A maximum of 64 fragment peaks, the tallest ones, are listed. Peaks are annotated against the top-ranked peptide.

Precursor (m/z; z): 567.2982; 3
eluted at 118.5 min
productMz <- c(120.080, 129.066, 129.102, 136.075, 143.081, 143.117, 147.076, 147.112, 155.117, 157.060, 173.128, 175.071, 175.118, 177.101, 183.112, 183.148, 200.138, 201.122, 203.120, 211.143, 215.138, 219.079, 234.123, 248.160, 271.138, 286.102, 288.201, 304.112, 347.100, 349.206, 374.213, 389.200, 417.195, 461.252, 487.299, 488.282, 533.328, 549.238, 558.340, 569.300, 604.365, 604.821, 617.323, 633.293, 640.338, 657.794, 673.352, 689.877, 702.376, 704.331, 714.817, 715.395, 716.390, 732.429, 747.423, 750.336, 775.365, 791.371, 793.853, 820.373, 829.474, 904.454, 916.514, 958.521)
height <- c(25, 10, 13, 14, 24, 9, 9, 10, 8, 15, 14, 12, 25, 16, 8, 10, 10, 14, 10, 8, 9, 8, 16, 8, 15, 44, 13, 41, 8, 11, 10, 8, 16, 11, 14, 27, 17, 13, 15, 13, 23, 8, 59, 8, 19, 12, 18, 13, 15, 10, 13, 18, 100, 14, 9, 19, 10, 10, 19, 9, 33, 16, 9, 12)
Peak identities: 143.081: b2 | 604.365: y6 | 715.395: y7-NH3 | 533.328: y5 | 271.138: b3 | 732.429: y7 | 129.102: y1-H2O | 349.206: y3 | 147.112: y1 | 248.160: y2
Proposed sequence: AAQPLTEEQQAALTTK - 0.90
Molecular formula: C72H122N20O27
Theoretical neutral mass: 1698.8788 Da
Mass error: -3.6 ppm
Share of listed intensity explained: 15%
Bonds covered: 8 of 15
Measured neutral mass: 1698.873 Da
Order not fixed by the main ion series: P4-Q9, A12-L13

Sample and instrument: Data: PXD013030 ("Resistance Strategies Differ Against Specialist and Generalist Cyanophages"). Conditions of this sample: organism: Synechococcus; treatment: cyanophage infection. The protease used was trypsin. MS2 spectra: HCD, acquired on Q Exactive.